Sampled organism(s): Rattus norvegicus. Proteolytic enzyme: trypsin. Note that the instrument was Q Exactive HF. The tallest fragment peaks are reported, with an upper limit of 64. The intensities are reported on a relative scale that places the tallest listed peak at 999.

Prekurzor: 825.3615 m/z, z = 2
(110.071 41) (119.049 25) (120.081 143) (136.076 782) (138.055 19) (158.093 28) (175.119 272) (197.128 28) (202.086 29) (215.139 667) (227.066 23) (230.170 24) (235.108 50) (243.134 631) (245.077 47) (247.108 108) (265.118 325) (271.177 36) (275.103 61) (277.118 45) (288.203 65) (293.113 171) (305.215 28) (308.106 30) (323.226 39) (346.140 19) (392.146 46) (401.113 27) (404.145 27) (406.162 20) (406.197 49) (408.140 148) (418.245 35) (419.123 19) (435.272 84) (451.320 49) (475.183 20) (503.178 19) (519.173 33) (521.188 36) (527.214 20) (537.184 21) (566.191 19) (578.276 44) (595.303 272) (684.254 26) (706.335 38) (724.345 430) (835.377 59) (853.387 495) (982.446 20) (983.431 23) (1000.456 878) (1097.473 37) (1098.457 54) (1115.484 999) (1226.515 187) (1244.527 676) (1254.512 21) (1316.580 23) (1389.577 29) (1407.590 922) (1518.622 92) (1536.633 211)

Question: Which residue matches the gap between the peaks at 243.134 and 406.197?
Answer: Gap 163.063: tyrosine (Y), residue mass 163.063.

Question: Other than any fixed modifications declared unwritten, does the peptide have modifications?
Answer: Yes, it carries carbamidomethylation on C9.

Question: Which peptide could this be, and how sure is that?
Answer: IEYEDFEEC(cam)FLR 99%

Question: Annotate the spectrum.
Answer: 120.081 = F immonium, 136.076 = Y immonium, 158.093 = y_1-17, 175.119 = y_1, 215.139 = a_2, 227.066 = internal ED-18, 243.134 = b_2, 245.077 = internal ED, 265.118 = internal EY-28, 271.177 = y_2-17, 275.103 = internal EY-18, 277.118 = internal FE, 288.203 = y_2, 293.113 = internal EY, 308.106 = internal C(cam)F, 392.146 = internal EDF, 401.113 = internal EEC(cam)-18, 406.162 = internal FEE, 406.197 = b_3, 408.140 = internal YED, 418.245 = y_3-17, 419.123 = internal EEC(cam), 435.272 = y_3, 521.188 = internal EDFE, 537.184 = internal EYED, 566.191 = internal FEEC(cam), 578.276 = y_4-17, 595.303 = y_4, 706.335 = y_5-18, 724.345 = y_5, 835.377 = y_6-18, 853.387 = y_6, 982.446 = y_7-18, 983.431 = y_7-17, 1000.456 = y_7, 1097.473 = y_8-18, 1098.457 = y_8-17, 1115.484 = y_8, 1226.515 = y_9-18, 1244.527 = y_9, 1389.577 = y_10-18, 1407.590 = y_10, 1518.622 = y_11-18, 1536.633 = y_11

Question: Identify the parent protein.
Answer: NADH dehydrogenase [ubiquinone] iron-sulfur protein 5 (rCG_31129, A6IS32), residues 98 to 109 (shared; other genes: 1).

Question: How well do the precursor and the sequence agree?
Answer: The error is +0.3 ppm, given a calculated m/z of 825.3612.

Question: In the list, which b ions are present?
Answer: b2 and b3.

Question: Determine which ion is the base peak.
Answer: m/z 1115.484 is assigned as y_8, that is, the last 8 residues (DFEECFLR), charge 1+.